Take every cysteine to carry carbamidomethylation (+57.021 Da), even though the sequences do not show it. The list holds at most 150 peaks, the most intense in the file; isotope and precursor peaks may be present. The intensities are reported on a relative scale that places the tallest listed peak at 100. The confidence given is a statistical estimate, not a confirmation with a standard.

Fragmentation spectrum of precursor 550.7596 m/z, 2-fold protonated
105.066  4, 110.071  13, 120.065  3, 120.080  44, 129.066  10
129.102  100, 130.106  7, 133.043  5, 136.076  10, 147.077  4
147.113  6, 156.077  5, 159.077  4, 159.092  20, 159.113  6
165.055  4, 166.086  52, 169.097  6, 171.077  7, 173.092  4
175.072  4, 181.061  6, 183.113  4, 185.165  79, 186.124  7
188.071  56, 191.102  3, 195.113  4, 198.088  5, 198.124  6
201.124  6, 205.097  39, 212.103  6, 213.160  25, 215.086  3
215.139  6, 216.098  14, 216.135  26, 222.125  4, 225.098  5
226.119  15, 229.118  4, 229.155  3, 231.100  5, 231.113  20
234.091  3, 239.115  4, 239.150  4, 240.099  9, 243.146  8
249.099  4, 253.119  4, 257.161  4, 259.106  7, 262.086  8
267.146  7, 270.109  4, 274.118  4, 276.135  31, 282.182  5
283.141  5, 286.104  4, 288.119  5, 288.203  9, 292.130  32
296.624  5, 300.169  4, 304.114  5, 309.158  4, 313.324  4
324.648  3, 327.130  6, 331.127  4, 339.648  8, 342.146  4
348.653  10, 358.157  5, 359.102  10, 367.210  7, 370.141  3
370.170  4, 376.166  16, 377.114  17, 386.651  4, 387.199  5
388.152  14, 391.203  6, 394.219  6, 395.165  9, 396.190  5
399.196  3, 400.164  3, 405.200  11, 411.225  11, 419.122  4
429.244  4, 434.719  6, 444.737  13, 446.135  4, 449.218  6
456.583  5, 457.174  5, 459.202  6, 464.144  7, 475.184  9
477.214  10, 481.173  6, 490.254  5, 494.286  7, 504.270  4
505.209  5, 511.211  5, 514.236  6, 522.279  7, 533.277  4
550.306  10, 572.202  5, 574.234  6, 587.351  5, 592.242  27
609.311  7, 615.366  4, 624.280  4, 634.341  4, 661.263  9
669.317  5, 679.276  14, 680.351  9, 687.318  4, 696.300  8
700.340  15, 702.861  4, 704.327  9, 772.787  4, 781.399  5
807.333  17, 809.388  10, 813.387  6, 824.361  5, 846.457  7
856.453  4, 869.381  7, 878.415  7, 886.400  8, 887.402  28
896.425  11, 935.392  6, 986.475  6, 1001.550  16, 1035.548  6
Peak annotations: 205.097 -> y1 +W | 292.130 -> y2 +S | 129.066 -> b2 +AG | 257.161 -> b3 +K | 522.279 -> b5 +QH | 609.311 -> b6 +S | 680.351 -> b7 +A | 809.388 -> b8 +E | 405.200 -> b8(2+) | 896.425 -> b9 +S | 274.118 -> y2-H2O | 239.150 -> b3-H2O | 367.210 -> b4-H2O | 504.270 -> b5-H2O | 396.190 -> b8-H2O(2+) | 878.415 -> b9-H2O | 494.286 -> a5 | 781.399 -> a8 | 110.071 -> H immonium | 159.092 -> W immonium
Proposed peptide: AGKQHSAESW
Estimated probability: 90%
Molecular formula: C47H69N15O16
Error: -0.0 ppm
Matched intensity: 15%
Backbone bonds with an ion: 7 of 9
Protein match: Large ribosomal subunit protein uL4 (rpl-4, O02056)
Measured neutral mass: 1099.505 Da
Peptide ends: one end was not made by the enzyme

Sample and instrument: The material is from Caenorhabditis elegans. Digestion enzyme: chymotrypsin.